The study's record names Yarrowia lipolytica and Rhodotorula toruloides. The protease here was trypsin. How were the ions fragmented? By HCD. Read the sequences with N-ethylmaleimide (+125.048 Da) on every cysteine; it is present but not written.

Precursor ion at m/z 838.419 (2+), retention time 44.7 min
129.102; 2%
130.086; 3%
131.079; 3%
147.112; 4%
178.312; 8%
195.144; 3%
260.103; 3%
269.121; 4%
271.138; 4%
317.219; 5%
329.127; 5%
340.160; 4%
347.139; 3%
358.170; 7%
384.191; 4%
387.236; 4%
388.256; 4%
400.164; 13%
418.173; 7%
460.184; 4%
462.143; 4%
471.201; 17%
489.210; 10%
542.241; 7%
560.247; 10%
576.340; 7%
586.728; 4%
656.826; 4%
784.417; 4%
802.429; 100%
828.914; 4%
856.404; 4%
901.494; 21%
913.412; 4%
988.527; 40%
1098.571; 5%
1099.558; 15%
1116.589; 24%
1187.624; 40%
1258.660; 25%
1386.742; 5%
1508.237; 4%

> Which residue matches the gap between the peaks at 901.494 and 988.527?
The distance between the peaks is 87.033, which fits the residue mass of serine (S), 87.032.

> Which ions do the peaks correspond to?
147.112  y1
317.219  y3
388.256  y4
576.340  y6
802.429  y8
901.494  y9
988.527  y10
1116.589  y11
1187.624  y12
1258.660  y13
1386.742  y15
347.139  b4
418.173  b5
489.210  b6
560.247  b7
129.102  y1-H2O
130.086  y1-NH3
784.417  y8-H2O
1098.571  y11-H2O
1099.558  y11-NH3
329.127  b4-H2O
400.164  b5-H2O
471.201  b6-H2O
542.241  b7-H2O
856.404  b10-H2O
131.079  a2
260.103  internal AMG
271.138  internal AAQ
358.170  internal AAQS

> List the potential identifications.
#1 SAMGAAAQSVPESTAGLK (almost certain, 99%)

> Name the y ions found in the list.
y1, y3, y4, y6, y8, y9, y10, y11, y12, y13 and y15.

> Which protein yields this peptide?
peptidylprolyl isomerase (RHTO0S_02e04258g, A0A061AHJ7, Rhodotorula toruloides), residues 29 to 46; the same sequence is also encoded elsewhere (other genes: 1).

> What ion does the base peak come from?
You are looking at y8 at m/z 802.429, which corresponds to the last 8 residues (PESTAGLK), charge 1+.